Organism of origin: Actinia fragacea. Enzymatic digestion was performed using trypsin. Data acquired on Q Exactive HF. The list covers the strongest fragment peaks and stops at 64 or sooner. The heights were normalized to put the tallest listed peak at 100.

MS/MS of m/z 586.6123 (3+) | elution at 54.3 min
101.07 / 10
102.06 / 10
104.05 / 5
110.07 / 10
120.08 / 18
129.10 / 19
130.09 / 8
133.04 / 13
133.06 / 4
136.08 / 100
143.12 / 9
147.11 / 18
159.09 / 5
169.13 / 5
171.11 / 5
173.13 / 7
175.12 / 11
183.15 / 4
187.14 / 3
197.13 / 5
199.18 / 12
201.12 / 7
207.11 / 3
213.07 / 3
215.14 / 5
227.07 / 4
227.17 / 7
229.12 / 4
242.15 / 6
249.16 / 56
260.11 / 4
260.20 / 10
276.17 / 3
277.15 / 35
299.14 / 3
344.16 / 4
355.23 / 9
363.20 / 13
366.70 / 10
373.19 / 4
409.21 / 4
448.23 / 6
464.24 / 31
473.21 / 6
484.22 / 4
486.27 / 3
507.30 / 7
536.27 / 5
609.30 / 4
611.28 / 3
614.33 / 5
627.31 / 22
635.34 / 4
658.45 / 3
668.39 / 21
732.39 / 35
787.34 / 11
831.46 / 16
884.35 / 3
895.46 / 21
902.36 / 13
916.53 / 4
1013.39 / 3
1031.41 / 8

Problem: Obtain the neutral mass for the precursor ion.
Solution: By the relation M = (m/z − 1.00728) × 3, M is 1756.815 Da.

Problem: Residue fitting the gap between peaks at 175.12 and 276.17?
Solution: Subtraction gives 101.05, which matches the residue mass of threonine (T) (101.05).

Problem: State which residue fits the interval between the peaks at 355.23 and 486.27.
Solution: The two peaks differ by 131.04; this matches methionine (M), residue mass 131.04.

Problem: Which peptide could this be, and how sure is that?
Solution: LLQMAGIEDC[Carbamidomethyl]YTSTR
Confidence in the match: near certain, 99%

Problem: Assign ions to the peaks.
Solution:
101.07 → immonium Q
102.06 → immonium E
104.05 → immonium M
133.04 → immonium C(cam)
136.08 → immonium Y
175.12 → y1
199.18 → a2
227.17 → b2
242.15 → int. AGI
260.11 → int. MAG
276.17 → y2
355.23 → b3
363.20 → y3
373.19 → int. LQM
464.24 → y4
486.27 → b4
609.30 → y5-H2O
614.33 → b6
627.31 → y5
787.34 → y6
884.35 → y7-H2O
902.36 → y7
1013.39 → y8-H2O
1031.41 → y8